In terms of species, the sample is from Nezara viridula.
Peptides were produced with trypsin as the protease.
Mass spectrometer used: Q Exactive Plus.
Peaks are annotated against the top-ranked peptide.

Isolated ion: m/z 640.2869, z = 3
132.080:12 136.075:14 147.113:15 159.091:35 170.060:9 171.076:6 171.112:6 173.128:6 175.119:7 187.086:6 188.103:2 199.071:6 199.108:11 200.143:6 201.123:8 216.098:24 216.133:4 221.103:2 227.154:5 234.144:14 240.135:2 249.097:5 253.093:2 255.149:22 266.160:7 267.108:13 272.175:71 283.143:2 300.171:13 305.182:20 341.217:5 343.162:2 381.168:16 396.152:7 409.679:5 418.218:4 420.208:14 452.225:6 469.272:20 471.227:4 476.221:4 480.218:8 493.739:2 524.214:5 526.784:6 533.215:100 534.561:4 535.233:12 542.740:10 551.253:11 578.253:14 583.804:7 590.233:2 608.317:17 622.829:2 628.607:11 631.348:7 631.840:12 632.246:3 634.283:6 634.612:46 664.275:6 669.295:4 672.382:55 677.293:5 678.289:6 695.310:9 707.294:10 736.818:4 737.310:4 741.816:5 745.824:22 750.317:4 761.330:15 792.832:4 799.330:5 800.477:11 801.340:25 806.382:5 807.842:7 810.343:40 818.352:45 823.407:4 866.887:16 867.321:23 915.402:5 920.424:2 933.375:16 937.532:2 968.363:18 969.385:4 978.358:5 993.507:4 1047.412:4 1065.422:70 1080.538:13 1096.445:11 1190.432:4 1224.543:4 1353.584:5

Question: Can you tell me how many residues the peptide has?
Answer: 16 residues.

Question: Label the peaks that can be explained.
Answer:
136.08: imm(Y)
147.11: y(1)
159.09: imm(W)
216.13: y(2)-H2O
234.14: y(2)
249.10: EH-H2O internal
267.11: EH internal
272.18: a(2)
300.17: b(2)
305.18: y(3)
381.17: y(7)++
396.15: EHE internal
409.68: y(8)++
420.21: y(4)
493.74: b(7)++
535.23: y(5)
542.74: b(8)-NH3++
551.25: b(8)++
634.28: precursor-H2O+++
634.61: precursor-NH3+++
664.28: y(6)
677.29: y(12)++
695.31: b(5)
736.82: y(13)-H2O++
737.31: y(13)-NH3++
741.82: b(12)-NH3++
745.82: y(13)++
750.32: b(12)++
761.33: y(7)
799.33: b(13)-NH3++
806.38: b(6)-NH3
807.84: b(13)++
810.34: y(14)++
818.35: y(8)
823.41: b(6)
866.89: y(15)++
933.38: y(9)
1096.45: y(10)
1224.54: y(11)
1353.58: y(12)

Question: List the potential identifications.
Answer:
1. WIEHEKYDGPEDDASK: 99%